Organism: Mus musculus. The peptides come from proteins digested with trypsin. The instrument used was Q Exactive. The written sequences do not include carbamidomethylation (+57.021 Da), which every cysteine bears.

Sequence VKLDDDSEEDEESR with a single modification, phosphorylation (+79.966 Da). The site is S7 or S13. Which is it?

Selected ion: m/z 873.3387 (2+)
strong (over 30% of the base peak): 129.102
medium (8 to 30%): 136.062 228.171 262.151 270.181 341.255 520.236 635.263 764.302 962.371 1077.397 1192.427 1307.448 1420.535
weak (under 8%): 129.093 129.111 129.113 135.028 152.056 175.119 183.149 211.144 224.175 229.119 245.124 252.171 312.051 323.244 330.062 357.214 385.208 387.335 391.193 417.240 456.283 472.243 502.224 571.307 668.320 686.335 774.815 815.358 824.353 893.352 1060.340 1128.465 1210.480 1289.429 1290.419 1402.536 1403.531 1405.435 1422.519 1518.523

S7 accounts for y2 at 262.151, y4 at 520.236 and y6 at 764.302, which S13 cannot do. The modification is placed on S7, which gives VKLDDDS[Phospho]EEDEESR.

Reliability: 99%
Peak labels:
| m/z | ion |
|---|---|
| 129.113 | immonium R |
| 175.119 | y1 |
| 211.144 | b2-NH3 |
| 228.171 | b2 |
| 229.119 | LD internal |
| 245.124 | y2-NH3 |
| 262.151 | y2 |
| 323.244 | b3-H2O |
| 341.255 | b3 |
| 357.214 | KLD internal |
| 391.193 | y3 |
| 456.283 | b4 |
| 472.243 | KLDD internal |
| 502.224 | y4-H2O |
| 520.236 | y4 |
| 571.307 | b5 |
| 635.263 | y5 |
| 668.320 | b6-H2O |
| 686.335 | b6 |
| 764.302 | y6 |
| 774.815 | y13-H3PO4²⁺ |
| 824.353 | parent-H3PO4²⁺ |
| 893.352 | y7 |
| 962.371 | y8-H3PO4 |
| 1060.340 | y8 |
| 1077.397 | y9-H3PO4 |
| 1128.465 | b10-H3PO4 |
| 1192.427 | y10-H3PO4 |
| 1307.448 | y11-H3PO4 |
| 1405.435 | y11 |
| 1420.535 | y12-H3PO4 |
| 1518.523 | y12 |